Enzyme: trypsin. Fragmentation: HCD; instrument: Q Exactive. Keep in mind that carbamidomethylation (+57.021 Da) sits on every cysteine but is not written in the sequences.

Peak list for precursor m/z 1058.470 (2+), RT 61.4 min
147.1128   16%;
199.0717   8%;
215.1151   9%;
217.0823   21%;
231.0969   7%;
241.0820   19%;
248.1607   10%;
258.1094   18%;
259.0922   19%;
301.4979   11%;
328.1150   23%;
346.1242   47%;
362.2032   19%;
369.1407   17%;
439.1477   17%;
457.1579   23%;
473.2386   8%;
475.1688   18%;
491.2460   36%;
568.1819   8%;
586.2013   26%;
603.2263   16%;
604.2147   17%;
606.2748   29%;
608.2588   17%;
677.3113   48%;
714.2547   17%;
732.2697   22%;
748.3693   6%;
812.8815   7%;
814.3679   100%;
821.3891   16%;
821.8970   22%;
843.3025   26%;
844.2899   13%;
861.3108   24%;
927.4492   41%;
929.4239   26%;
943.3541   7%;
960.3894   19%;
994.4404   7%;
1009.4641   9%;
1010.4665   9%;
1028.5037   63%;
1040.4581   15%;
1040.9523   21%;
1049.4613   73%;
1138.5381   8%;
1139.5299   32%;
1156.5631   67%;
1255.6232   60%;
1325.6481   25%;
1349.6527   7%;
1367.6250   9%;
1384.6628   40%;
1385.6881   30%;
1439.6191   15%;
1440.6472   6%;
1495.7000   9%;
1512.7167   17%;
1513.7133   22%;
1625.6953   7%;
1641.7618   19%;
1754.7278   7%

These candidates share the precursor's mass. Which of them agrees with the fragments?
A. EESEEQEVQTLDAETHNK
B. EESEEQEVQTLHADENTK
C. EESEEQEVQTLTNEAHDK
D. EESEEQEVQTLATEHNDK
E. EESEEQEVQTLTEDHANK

Best fit: B
Matched b and y fragment ions: 18 for A, 26 for B, 18 for C, 18 for D and 18 for E.

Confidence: 99%
What each peak is: 147.11 y1 | 248.16 y2 | 362.20 y3 | 491.25 y4 | 606.27 y5 | 677.31 y6 | 814.37 y7 | 927.45 y8 | 1028.50 y9 | 1156.56 y10 | 1255.62 y11 | 1384.66 y12 | 1512.72 y13 | 1641.76 y14 | 821.39 y14++ | 929.42 y16++ | 259.09 b2 | 346.12 b3 | 475.17 b4 | 604.21 b5 | 732.27 b6 | 861.31 b7 | 960.39 b8 | 1439.62 b12 | 1625.70 b14 | 1754.73 b15 | 473.24 y4-H2O | 1138.54 y10-H2O | 1139.53 y10-NH3 | 1367.63 y12-NH3 | 1495.70 y13-NH3 | 748.37 y13-NH3++ | 812.88 y14-NH3++ | 241.08 b2-H2O | 328.12 b3-H2O | 457.16 b4-H2O | 586.20 b5-H2O | 714.25 b6-H2O | 843.30 b7-H2O | 844.29 b7-NH3 | 943.35 b8-NH3 | 231.10 a2 | 1049.46 precursor-H2O++ | 199.07 internal ES-H2O | 217.08 internal ES | 258.11 internal EQ | 821.90 y14++ isotope | 1513.71 y13 isotope